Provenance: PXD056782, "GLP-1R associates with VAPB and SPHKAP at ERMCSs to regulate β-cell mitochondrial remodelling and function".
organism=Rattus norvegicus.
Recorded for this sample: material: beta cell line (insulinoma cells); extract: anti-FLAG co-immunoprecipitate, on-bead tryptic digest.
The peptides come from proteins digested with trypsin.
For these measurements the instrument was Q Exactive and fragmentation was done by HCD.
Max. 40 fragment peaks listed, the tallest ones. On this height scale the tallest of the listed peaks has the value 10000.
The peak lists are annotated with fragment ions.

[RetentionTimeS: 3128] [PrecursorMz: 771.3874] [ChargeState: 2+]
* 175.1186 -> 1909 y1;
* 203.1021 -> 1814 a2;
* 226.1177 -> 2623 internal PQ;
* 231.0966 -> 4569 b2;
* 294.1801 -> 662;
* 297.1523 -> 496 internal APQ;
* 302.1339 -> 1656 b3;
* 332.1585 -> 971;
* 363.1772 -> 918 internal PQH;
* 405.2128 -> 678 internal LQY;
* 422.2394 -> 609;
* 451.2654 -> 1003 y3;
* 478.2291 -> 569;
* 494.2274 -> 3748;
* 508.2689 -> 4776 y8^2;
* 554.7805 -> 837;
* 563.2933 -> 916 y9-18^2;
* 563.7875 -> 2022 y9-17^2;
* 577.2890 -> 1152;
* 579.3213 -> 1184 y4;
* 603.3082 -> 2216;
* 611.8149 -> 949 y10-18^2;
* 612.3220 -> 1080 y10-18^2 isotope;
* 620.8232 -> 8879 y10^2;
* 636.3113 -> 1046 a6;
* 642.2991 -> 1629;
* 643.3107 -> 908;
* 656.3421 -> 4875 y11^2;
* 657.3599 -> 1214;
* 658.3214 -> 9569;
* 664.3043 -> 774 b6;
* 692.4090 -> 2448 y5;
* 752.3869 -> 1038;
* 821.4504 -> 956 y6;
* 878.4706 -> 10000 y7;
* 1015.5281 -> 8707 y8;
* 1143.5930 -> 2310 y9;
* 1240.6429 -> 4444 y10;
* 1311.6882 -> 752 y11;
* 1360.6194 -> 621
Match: TEAPQHGELQYLR
Confidence: almost certain
Modified residues: none; Formula: C67H104N20O22; Theoretical neutral mass: 1540.7634 Da; Precursor error: -2.0 ppm; Matched intensity: 74%; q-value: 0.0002; Protein: Thymidylate synthase (Tyms, P45352); Residues: 17-29; Protein's organism: Rattus norvegicus